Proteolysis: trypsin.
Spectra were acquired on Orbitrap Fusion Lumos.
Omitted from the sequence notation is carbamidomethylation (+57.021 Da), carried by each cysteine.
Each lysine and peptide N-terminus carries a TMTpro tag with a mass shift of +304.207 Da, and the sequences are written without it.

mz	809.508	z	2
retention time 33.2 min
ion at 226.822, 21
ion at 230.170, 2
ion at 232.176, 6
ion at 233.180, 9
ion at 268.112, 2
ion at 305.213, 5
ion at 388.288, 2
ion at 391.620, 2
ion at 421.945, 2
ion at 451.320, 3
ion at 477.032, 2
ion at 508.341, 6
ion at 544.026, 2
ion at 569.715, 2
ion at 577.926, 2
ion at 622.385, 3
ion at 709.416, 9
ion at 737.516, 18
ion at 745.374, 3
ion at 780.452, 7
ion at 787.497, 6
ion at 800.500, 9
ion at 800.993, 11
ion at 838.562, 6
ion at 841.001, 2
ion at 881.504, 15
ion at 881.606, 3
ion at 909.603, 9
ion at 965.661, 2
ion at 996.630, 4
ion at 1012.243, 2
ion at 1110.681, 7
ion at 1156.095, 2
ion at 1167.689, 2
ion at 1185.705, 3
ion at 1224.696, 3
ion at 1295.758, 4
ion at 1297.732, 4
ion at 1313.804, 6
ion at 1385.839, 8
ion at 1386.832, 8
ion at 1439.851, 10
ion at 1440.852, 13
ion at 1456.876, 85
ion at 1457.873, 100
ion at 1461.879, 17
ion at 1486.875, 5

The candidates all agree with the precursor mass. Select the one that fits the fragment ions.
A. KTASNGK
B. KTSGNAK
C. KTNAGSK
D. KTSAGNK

KTASNGK, listed as A.

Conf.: high, 99%
Matched peaks:
- 305.21: cleaved tag
- 451.32: y1
- 508.34: y2
- 622.39: y3
- 709.42: y4
- 737.52: b1
- 780.45: y5
- 800.50: parent-H2O²⁺
- 800.99: parent-NH3²⁺
- 838.56: b2
- 881.50: y6
- 881.61: a3
- 909.60: b3
- 996.63: b4
- 1110.68: b5
- 1167.69: b6